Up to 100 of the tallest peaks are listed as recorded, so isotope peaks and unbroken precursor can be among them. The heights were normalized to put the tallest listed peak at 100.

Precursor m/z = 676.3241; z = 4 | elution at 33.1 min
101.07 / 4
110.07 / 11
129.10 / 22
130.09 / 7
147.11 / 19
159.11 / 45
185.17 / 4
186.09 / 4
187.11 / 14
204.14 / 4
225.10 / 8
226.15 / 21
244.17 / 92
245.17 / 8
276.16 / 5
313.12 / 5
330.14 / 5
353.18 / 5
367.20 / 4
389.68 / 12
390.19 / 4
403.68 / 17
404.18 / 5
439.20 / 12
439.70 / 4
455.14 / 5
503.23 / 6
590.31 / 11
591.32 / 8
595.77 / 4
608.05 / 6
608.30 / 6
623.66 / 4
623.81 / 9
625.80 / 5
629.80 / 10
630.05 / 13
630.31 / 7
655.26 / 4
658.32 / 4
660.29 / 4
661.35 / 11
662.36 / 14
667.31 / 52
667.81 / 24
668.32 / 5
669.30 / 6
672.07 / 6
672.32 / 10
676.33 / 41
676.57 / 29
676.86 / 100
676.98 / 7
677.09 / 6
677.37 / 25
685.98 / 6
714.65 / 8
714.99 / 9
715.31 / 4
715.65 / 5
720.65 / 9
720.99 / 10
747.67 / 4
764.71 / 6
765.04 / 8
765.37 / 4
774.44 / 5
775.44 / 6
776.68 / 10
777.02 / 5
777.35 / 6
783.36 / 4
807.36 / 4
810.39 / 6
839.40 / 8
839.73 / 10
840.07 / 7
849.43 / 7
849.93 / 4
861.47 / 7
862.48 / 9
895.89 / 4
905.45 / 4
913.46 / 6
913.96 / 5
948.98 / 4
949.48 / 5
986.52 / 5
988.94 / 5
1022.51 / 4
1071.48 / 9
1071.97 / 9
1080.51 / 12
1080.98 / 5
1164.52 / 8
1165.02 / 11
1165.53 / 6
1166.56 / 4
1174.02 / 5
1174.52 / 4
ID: SVSHGSNHAQNAEEQRNEPSVSIPK
Probability correct: 99%
PTMs: none | Chemical formula: C110H176N38O42 | Mass error: -4.9 ppm | Intensity explained: 49% | Cleavages seen: 12 of 24 | From protein: Protein PRRC2C (Prrc2c, Q3TLH4) | Location: 899-923 | Taxon: Mus musculus | Measured neutral mass: 2701.267 Da
Annotated peaks:
244.17: y2
159.11: a2
676.33: p(4+)
129.10: y1-H2O
226.15: y2-H2O
147.11: y1
403.68: b8(2+)
187.11: b2
439.20: b9(2+)
110.07: imm H
1165.02: b22-H2O(2+)+i
839.73: y23(3+)+i
672.32: p-NH3(4+)+i
720.99: b20(3+)+i
720.65: b20(3+)
1071.97: b20-H2O(2+)+i
1071.48: b20-H2O(2+)
839.40: y23(3+)
1164.52: b22-H2O(2+)
225.10: int(SH)
245.17: y2+i
765.04: y21(3+)+i
849.43: y15(2+)
840.07: y23(3+)+2i
130.09: y1-NH3
503.23: b10(2+)
764.71: y21(3+)
810.39: y22(3+)
913.46: y16(2+)
608.30: y22(4+)+i
608.05: y22(4+)
669.30: b7
1165.53: b22-H2O(2+)+2i
672.07: p-NH3(4+)
949.48: y17(2+)+i
404.18: b8(2+)+i
913.96: y16(2+)+i
849.93: y15(2+)+i
186.09: int(NA)
948.98: y17(2+)
595.77: b12(2+)
101.07: imm Q
660.29: b13(2+)
439.70: b9(2+)+i

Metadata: Sample source (organism): Mus musculus. Conditions of this sample: strain: E14 mouse embryonic stem cells; material: cell lysate; genotype: stable expression of human PADI4; extract: cyclic peptide pull-down. The proteins had been digested by trypsin. Instrument = Q Exactive; fragmentation = HCD.